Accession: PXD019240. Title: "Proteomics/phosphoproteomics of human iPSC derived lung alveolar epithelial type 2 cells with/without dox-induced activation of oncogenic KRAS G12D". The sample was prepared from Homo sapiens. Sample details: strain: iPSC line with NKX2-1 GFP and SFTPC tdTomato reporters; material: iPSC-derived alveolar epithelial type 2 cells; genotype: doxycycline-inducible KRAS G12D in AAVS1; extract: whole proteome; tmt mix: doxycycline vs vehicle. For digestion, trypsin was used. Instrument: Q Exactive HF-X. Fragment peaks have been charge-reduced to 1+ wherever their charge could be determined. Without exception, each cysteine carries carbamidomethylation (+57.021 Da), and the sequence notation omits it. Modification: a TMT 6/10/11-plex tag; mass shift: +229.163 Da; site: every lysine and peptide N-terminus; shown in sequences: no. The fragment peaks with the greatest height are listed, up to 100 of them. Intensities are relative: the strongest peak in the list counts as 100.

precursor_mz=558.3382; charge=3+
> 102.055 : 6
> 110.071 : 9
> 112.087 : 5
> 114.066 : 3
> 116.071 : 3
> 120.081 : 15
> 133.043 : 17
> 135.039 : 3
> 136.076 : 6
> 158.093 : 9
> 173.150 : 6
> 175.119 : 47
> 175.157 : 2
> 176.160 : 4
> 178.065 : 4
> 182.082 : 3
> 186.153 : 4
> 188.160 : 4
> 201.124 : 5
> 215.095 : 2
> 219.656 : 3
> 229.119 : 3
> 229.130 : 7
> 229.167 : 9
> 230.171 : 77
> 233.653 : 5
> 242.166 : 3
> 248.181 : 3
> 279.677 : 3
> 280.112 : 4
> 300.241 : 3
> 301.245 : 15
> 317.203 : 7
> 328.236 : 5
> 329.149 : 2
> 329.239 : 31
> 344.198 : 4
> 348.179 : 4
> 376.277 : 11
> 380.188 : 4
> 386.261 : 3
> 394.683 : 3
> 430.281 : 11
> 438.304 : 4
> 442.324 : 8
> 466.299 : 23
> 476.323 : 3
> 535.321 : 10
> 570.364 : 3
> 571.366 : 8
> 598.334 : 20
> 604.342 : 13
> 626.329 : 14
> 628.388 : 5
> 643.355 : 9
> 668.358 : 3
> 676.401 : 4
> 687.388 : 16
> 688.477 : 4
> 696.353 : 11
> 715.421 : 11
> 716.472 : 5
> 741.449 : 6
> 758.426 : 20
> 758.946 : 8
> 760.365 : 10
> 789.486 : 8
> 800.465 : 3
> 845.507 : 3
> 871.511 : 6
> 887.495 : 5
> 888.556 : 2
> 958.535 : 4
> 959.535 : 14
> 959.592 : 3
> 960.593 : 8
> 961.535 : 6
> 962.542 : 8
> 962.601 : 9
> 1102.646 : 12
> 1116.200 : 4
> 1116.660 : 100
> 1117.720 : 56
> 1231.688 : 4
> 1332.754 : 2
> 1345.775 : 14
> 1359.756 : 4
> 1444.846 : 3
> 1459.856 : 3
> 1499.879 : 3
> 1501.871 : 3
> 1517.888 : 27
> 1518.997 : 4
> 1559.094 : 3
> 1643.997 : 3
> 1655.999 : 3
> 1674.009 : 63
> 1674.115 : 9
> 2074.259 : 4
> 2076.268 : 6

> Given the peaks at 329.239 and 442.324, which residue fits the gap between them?
The distance between the peaks is 113.085, which fits the residue mass of leucine or isoleucine (L/I), 113.084.

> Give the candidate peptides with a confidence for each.
VIEGSLSPKER (99%)

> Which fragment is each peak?
102.06 is Imm-E; 112.09 is Imm-R-NH3; 158.09 is y1-NH3; 175.12 is y1; 230.17 is intact tag; 301.25 is a1; 329.24 is b1; 442.32 is b2; 571.37 is b3; 628.39 is b4; 715.42 is b5; 741.45 is y4-NH3; 845.51 is y5; 1102.65 is y8; 1231.69 is y9

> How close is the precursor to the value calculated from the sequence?
The theoretical m/z is 558.3381, which gives an error of +0.2 ppm.

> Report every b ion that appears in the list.
b1, b2, b3, b4 and b5.